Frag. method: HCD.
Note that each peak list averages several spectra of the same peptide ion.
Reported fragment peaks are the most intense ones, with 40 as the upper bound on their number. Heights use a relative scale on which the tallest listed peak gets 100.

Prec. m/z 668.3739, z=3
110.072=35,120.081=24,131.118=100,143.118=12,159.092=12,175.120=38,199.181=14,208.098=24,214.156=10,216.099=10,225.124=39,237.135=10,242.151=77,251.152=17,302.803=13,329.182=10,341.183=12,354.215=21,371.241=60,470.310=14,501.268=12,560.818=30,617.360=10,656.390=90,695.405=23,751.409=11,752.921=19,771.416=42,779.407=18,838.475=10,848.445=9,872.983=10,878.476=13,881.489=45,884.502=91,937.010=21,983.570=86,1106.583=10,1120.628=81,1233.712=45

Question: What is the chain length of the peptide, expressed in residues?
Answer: 18 residues.

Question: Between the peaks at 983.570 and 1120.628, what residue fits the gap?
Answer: Gap 137.058: histidine (H), residue mass 137.059.

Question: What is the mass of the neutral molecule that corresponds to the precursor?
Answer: 2002.100 Da, the result of (m/z minus 1.00728) times 3.

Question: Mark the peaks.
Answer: 175.120 -> y1, 371.241 -> y3, 470.310 -> y4, 656.390 -> y5, 771.416 -> y6, 884.502 -> y7, 983.570 -> y8, 1120.628 -> y9, 560.818 -> y9++, 1233.712 -> y10, 617.360 -> y10++, 695.405 -> y12++, 752.921 -> y13++, 881.489 -> y16++, 242.151 -> b2, 329.182 -> b3, 354.215 -> y3-NH3, 872.983 -> y16-NH3++, 937.010 -> y17-NH3++, 225.124 -> b2-NH3, 214.156 -> a2, 216.099 -> int QS, 237.135 -> int HV, 251.152 -> int LH, 110.072 -> immonium H, 159.092 -> immonium W

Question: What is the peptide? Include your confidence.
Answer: LQSGIDGVLHVLDWVPVR - 99%

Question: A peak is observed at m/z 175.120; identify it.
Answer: Ion y1 is the peak at m/z 175.120: the last residue (R), charge 1+.

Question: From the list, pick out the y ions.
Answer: y1, y3, y4, y5, y6, y7, y8, y9, y10, y12, y13 and y16.

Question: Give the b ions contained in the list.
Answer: b2 and b3.